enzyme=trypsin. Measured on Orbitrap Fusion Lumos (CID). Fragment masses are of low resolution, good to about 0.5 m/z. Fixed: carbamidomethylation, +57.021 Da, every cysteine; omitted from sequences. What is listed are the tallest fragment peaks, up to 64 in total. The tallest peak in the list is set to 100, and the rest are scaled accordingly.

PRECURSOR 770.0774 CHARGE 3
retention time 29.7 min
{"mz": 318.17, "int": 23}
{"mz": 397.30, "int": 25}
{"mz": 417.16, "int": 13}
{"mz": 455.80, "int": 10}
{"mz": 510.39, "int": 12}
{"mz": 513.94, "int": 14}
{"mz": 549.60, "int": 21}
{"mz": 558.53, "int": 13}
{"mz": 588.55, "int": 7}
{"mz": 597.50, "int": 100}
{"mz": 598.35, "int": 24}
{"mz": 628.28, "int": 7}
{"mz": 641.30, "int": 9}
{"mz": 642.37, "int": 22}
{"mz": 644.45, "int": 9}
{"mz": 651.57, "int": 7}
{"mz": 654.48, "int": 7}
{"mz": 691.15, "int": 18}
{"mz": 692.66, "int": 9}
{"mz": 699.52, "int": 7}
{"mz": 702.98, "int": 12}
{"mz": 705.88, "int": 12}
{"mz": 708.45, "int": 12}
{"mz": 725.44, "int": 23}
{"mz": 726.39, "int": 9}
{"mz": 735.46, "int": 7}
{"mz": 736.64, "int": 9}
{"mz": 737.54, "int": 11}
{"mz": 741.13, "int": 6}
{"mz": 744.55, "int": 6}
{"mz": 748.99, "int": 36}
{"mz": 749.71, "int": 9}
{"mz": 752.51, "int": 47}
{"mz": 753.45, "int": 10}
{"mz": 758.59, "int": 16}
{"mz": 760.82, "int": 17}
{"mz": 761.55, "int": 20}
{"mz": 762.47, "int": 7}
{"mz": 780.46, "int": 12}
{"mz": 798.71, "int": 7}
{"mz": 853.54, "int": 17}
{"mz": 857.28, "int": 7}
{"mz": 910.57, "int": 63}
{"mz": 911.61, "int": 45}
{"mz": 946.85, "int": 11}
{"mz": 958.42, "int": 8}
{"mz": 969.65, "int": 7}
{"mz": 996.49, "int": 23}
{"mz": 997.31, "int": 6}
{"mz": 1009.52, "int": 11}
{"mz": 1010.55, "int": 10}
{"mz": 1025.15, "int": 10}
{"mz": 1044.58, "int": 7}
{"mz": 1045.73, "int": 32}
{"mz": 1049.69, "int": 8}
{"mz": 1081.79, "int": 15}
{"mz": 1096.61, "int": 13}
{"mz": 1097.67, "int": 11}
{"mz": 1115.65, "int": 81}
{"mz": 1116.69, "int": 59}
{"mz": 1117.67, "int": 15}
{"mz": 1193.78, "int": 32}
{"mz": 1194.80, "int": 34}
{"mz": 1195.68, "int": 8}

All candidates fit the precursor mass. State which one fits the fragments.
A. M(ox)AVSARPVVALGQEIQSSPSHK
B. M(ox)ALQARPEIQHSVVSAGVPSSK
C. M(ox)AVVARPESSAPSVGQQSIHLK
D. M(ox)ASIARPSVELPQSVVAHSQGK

C, sequence M(ox)AVVARPESSAPSVGQQSIHLK. Matching b and y ions: 8 for A, 4 for B, 23 for C and 3 for D.

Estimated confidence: 99%
Peak identities: b3+ (318.17) | y3+ (397.30) | b4+ (417.16) | y8++ (455.80) | y4+ (510.39) | b11++ (558.53) | y11-H2O++ (588.55) | y5+ or y11++ (597.50) | b6+ (644.45) | y6-NH3+ (708.45) | y6+ (725.44) | y6+ M+1 (726.39) | y7+ (853.54) | y8+ (910.57) | y8+ M+1 (911.61) | y18++ (946.85) | y9+ (1009.52) | b20++ (1025.15) | b10+ (1044.58) | y20++ (1045.73) | b21++ (1081.79) | y10+ (1096.61) | y10+ M+1 (1097.67) | b11+ (1115.65) | b11+ M+1 (1116.69) | y11+ (1193.78)